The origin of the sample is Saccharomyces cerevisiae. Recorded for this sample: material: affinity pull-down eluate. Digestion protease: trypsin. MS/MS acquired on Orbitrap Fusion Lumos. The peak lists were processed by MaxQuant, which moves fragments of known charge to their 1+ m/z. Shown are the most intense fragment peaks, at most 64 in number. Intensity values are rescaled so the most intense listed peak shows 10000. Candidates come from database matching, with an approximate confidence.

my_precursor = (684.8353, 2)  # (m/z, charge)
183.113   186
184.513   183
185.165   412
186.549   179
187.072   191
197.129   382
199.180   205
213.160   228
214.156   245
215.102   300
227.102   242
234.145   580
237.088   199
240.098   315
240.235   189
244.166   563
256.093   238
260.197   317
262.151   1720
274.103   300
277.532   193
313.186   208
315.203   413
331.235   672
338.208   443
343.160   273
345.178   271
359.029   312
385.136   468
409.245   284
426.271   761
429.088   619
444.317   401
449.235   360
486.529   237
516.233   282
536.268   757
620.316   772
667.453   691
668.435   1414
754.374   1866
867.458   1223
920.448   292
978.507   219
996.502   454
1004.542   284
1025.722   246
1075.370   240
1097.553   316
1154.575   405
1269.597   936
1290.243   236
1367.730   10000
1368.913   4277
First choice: VN[Deamidated]GTELAFSSQSK, near certain
Theoretical neutral mass: 1367.6569 Da; Matched intensity: 21%; Cleavages seen: 9 of 12; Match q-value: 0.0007; Measured neutral mass: 1367.656 Da; Order not fixed by the main ion series: A7-F8, S10-Q11, S12-K13
Matched peaks: y2 234.15, y4 449.24, y5 536.27, y7 754.37, y8 867.46, y9 996.50, y10 1097.55, y11 1154.58, y12 1269.60, b2 215.10, y3-17 345.18, N[Deamidated]GT-18 internal 256.09, N[Deamidated]GT internal 274.10